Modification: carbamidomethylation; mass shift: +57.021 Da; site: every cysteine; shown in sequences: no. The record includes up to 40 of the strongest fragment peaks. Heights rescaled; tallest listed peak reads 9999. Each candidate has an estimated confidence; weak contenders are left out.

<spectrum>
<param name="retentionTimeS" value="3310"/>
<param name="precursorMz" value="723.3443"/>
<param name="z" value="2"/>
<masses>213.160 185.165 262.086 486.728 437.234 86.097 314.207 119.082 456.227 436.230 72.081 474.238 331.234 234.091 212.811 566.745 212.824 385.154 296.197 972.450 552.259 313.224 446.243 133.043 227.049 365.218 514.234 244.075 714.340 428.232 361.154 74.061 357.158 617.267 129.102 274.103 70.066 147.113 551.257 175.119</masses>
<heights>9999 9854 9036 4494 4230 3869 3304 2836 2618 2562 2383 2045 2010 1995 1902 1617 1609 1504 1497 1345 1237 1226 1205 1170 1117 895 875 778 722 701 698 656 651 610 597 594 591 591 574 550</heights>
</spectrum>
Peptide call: VITCPPTYGM(+15.99)YK
Match probability: 90%
Competing matches: none found
PTMs: oxidation on M10; Theoretical neutral mass: 1444.6731 Da; Bonds covered: 5 of 11; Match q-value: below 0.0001; Protein: histidinol-phosphate transaminase (CNAG_03812, J9VGN9); Position in protein: 139-150
Labelled peaks:
70.07,Imm-P
72.08,Imm-V
74.06,Imm-T
86.10,Imm-L/I
129.10,y1-H2O
133.04,Imm-C(cam)
147.11,y1
185.17,a2
213.16,b2
234.09,int(TC-CO)
244.08,int(TC-H2O)
262.09,int(TC)
296.20,b3-H2O
314.21,b3
446.24,a4
456.23,b4-H2O
474.24,b4
486.73,y8++
514.23,y4
566.75,y9++
617.27,y10++
714.34,prec-H2O++
972.45,y8

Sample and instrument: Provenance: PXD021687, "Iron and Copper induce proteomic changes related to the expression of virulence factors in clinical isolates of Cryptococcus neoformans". The sample was sourced from Cryptococcus neoformans VNI. The sample: strain: clinical isolate 2807 (VNI); material: cytoplasmic protein extract of yeast cells; medium: minimal medium. Protease for the digest: trypsin. The instrument used was Q Exactive HF.